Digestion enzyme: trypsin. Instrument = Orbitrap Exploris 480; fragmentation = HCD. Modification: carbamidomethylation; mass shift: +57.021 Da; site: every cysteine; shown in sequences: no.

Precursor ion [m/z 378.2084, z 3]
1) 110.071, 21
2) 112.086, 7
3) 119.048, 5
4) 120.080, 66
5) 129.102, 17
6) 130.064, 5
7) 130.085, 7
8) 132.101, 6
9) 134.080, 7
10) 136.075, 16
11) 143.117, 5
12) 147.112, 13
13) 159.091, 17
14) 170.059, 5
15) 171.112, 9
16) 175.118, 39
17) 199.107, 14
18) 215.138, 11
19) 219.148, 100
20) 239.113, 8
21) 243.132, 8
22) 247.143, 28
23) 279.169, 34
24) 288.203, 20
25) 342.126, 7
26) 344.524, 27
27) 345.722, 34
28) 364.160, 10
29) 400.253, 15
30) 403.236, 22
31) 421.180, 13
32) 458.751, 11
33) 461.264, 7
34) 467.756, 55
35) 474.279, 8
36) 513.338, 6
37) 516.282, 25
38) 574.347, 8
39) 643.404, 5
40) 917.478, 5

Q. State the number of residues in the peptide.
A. Length: 9 residues.

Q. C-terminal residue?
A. Arginine, written R.

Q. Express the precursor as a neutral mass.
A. 1131.603 Da, obtained as 3 × (m/z − 1.00728).

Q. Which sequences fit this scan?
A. TPEDVLFRR [99%]

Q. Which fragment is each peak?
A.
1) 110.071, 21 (n/a)
2) 112.086, 7 (imm(R-NH3))
3) 119.048, 5 (n/a)
4) 120.080, 66 (imm(F))
5) 129.102, 17 (n/a)
6) 130.064, 5 (n/a)
7) 130.085, 7 (n/a)
8) 132.101, 6 (n/a)
9) 134.080, 7 (n/a)
10) 136.075, 16 (n/a)
11) 143.117, 5 (n/a)
12) 147.112, 13 (n/a)
13) 159.091, 17 (n/a)
14) 170.059, 5 (n/a)
15) 171.112, 9 (a2)
16) 175.118, 39 (y1)
17) 199.107, 14 (b2)
18) 215.138, 11 (n/a)
19) 219.148, 100 (n/a)
20) 239.113, 8 (n/a)
21) 243.132, 8 (n/a)
22) 247.143, 28 (n/a)
23) 279.169, 34 (n/a)
24) 288.203, 20 (n/a)
25) 342.126, 7 (int(PED))
26) 344.524, 27 (y8(3+))
27) 345.722, 34 (y5(2+))
28) 364.160, 10 (n/a)
29) 400.253, 15 (n/a)
30) 403.236, 22 (y6(2+))
31) 421.180, 13 (n/a)
32) 458.751, 11 (y7-H2O(2+))
33) 461.264, 7 (y3-NH3)
34) 467.756, 55 (y7(2+))
35) 474.279, 8 (n/a)
36) 513.338, 6 (n/a)
37) 516.282, 25 (y8(2+))
38) 574.347, 8 (y4-NH3)
39) 643.404, 5 (n/a)
40) 917.478, 5 (y7-NH3)